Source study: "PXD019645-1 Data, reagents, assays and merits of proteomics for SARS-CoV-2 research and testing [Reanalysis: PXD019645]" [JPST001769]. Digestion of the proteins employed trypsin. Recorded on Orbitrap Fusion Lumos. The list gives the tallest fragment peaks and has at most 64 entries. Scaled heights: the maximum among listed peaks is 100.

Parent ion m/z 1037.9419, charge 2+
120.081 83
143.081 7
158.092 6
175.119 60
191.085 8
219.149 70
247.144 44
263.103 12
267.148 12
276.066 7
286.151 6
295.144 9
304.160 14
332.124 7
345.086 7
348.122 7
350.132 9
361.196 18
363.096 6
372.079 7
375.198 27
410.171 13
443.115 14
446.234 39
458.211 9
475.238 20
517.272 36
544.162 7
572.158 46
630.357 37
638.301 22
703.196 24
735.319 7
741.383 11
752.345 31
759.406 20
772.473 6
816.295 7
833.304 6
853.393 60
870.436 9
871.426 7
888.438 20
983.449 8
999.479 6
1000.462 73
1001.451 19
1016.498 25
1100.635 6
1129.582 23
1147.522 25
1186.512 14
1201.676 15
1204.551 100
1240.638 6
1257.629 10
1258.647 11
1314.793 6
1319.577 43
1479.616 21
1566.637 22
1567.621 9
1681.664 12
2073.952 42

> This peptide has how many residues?
16 residues.

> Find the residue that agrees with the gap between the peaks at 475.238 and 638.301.
The step is 163.063; tyrosine (Y) has residue mass 163.063 and matches it.

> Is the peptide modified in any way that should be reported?
Yes, the peptide has carbamidomethylation on C6.

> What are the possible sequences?
VFFDSC(+57.02)DGFFTNYNWR 0.99

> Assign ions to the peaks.
immonium F at 120.08, y1-NH3 at 158.09, y1 at 175.12, a2 at 219.15, b2 at 247.14, internal FD at 263.10, internal FF-CO at 267.15, internal C(+57.02)D at 276.07, internal FF at 295.14, internal FDS-H2O at 332.12, internal DSC(+57.02)-H2O at 345.09, internal FDS at 350.13, y2 at 361.20, internal DSC(+57.02) at 363.10, internal FFD at 410.17, y3-NH3 at 458.21, y3 at 475.24, y4 at 638.30, y5-NH3 at 735.32, y5 at 752.35, y6 at 853.39, y7 at 1000.46, y8 at 1147.52, y9 at 1204.55, y10 at 1319.58, y11 at 1479.62, y12 at 1566.64, y13 at 1681.66

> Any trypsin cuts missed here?
No missed sites.

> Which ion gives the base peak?
The m/z 1204.551 peak is y9, meaning the last 9 residues (GFFTNYNWR), charge 1+.

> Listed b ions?
b2.

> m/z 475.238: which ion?
For m/z 475.238, the assignment is y3: the last 3 residues (NWR), charge 1+.